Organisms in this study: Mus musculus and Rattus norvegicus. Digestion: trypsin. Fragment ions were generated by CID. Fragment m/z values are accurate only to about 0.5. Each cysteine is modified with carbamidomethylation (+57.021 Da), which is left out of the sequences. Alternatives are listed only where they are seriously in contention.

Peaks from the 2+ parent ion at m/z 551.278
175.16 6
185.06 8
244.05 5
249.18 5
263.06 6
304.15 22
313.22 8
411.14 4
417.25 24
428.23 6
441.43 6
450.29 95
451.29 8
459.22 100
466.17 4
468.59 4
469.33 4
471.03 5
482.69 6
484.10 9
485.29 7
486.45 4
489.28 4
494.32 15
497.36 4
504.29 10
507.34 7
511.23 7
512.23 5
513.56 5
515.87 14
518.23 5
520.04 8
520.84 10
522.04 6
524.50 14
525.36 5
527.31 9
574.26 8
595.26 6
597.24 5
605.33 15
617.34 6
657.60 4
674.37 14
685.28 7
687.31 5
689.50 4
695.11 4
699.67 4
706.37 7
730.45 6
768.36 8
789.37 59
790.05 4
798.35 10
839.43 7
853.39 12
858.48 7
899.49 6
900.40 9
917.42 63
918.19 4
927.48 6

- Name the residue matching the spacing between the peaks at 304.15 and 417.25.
  Observed 113.10, residue mass 113.08, matched to leucine or isoleucine (L/I).

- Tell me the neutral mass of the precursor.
  1100.541 Da; that is (m/z − 1.00728) times 2.

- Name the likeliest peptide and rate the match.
  1. AIQDEQLER	0.99

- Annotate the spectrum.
  175.16 y1 | 304.15 y2 | 417.25 y3 | 674.37 y5 | 789.37 y6 | 917.42 y7 | 459.22 y7^2 | 515.87 y8^2 | 185.06 b2 | 313.22 b3 | 428.23 b4 | 685.28 b6 | 798.35 b7 | 927.48 b8 | 527.31 y4-H2O | 900.40 y7-NH3 | 450.29 y7-H2O^2 | 411.14 b4-NH3

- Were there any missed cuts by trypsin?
  Zero missed sites.